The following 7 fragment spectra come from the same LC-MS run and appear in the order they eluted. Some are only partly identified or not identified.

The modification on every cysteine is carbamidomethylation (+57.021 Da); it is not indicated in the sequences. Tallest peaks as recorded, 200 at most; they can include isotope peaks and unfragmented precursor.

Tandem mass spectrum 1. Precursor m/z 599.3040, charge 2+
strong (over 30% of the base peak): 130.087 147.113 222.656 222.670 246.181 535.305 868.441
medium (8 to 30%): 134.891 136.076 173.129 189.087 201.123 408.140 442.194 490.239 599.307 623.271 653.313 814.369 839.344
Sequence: LSESKDYEVK, probability 95%
Annotated peaks:
ion	m/z
y1-NH3	130.087
Imm-Y	136.076
y1	147.113
a2	173.129
b2	201.123
y2	246.181
int DYE	408.140
y8-H2O++	490.239
precursor++	599.307
y5	653.313
y7	868.441

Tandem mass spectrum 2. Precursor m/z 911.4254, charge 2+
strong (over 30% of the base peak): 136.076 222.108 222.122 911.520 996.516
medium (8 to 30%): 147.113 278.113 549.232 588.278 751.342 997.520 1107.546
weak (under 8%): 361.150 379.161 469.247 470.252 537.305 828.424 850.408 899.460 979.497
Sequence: STYNTMQPAYQQYVK, probability 90%
Annotated peaks:
ion	m/z
Imm-Y	136.076
y1	147.113
int YN	278.113
int TYN-H2O	361.150
int TYN	379.161
y4	537.305
b5-H2O	549.232
int PAYQQ	588.278
int PAYQQY	751.342
y6	828.424
y7	899.460
y8-NH3	979.497
y8	996.516
y8 iso1	997.520
y9-NH3	1107.546

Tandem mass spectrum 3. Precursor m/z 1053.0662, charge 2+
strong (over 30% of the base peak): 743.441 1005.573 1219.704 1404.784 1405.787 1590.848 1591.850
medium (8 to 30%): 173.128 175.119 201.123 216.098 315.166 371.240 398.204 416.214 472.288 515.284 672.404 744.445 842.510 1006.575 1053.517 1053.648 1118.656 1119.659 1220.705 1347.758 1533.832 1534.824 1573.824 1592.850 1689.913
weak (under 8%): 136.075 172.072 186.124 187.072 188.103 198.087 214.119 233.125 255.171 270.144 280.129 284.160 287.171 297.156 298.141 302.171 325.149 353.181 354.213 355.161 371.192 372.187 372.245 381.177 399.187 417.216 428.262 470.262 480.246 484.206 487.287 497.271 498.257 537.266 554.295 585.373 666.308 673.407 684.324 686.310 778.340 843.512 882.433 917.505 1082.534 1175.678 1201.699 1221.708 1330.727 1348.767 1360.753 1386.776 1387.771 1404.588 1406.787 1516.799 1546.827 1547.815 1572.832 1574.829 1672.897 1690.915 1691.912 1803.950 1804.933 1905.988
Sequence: TVTNVGDGAATYRVKVTQPK, probability 90%
Annotated peaks:
ion	m/z
Imm-Y	136.075
a2	173.128
int NV-CO	186.124
int TN-CO	188.103
int TN-H2O	198.087
b2	201.123
int NV	214.119
int TN	216.098
b3-H2O	284.160
int VTN-H2O	297.156
b3	302.171
int VTN	315.166
y3-H2O	354.213
int TNVG	372.187
b4-H2O	398.204
b4-NH3	399.187
b4	416.214
b4 iso1	417.216
a5	487.287
b5-H2O	497.271
b5-NH3	498.257
b5	515.284
b6-H2O	554.295
y12-H2O++	672.404
y9	1118.656
y9 iso1	1119.659
y10-H2O	1201.699
y10	1219.704
y10 iso1	1220.705
y10 iso2	1221.708
b15-NH3	1516.799
b15	1533.832
b15 iso1	1534.824
y15-H2O	1572.832
y15-NH3	1573.824
y15-NH3 iso1	1574.829
y15	1590.848
y15 iso1	1591.850
y15 iso2	1592.850
y16-NH3	1672.897
y16	1689.913
y16 iso1	1690.915
y16 iso2	1691.912
y17	1803.950

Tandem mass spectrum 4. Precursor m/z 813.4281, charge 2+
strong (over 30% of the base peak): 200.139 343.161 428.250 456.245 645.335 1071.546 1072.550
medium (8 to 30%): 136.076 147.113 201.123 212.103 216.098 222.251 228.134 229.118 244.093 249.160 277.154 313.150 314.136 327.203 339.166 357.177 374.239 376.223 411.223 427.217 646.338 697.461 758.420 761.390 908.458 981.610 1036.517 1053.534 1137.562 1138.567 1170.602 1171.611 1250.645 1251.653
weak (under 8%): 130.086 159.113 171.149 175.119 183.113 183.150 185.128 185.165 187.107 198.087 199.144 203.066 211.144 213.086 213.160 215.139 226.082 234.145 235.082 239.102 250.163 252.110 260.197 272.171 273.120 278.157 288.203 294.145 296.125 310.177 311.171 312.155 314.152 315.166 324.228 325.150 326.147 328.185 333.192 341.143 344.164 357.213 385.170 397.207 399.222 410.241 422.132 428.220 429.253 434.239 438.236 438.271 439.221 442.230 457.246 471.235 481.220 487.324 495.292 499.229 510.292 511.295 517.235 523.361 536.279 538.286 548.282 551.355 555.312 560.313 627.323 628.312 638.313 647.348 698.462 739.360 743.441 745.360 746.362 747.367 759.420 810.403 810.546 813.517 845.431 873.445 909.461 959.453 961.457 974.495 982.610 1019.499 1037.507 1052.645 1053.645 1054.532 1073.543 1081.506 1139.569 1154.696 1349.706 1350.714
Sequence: LNVEVDAAPTVDLNR, probability 35%; else IYVLTQFNSASLNR, probability 10%
Annotated peaks (first sequence):
ion	m/z
y1	175.119
a2	200.139
b2	228.134
b3-NH3	310.177
int NVE-H2O	325.150
b3	327.203
int VEV	328.185
int NVE	343.161
int NVE iso1	344.164
int VDAA	357.177
a4	428.250
a4 iso1	429.253
y8-H2O++	434.239
b4-H2O	438.236
b4-NH3	439.221
int NVEV	442.230
b4	456.245
b4 iso1	457.246
y10++	536.279
b5-NH3	538.286
b5	555.312
y10-H2O	1053.534
y10-H2O iso1	1054.532
y10	1071.546
y10 iso1	1072.550
y11	1170.602
y11 iso1	1171.611
Another precursor seems to contribute: VSDGNTAGNLPLINLK (2+, m/z 813.45): y1 147.113, b2 187.107, y2 260.197, y3 374.239, y4 487.324, y6 697.461, y7 810.546, y9 981.610, y10 1052.645, b12 1139.569

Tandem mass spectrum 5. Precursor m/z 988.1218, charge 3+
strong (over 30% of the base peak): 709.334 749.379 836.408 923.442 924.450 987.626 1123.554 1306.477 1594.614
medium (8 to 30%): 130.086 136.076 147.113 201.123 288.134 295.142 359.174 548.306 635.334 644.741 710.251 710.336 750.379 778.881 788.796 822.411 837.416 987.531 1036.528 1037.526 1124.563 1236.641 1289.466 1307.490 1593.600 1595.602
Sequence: unassigned

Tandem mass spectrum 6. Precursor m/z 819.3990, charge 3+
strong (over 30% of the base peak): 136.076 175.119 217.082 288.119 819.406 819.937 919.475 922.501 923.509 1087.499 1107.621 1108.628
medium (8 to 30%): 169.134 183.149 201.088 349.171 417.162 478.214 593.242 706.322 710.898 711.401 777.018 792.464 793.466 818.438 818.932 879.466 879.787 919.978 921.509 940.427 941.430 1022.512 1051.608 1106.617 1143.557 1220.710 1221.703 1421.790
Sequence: GTPMRPGPIDAYLFSFIDEDSK, probability 90%
Annotated peaks:
ion	m/z
Imm-Y	136.076
y5-H2O++	288.119
y3	349.171
y4	478.214
y5	593.242
y6	706.322
y8	940.427
y8 iso1	941.430
b10	1022.512
y9	1087.499

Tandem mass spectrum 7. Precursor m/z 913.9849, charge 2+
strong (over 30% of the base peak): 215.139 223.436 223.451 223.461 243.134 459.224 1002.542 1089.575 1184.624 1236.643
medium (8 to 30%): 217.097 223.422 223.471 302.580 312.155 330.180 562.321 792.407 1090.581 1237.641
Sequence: not identified

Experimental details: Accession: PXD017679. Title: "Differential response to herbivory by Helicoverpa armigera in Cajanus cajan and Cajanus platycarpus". The sample was prepared from Cajanus cajan. Conditions of this sample: material: leaf. For digestion, trypsin was used. Instrument: Q Exactive HF.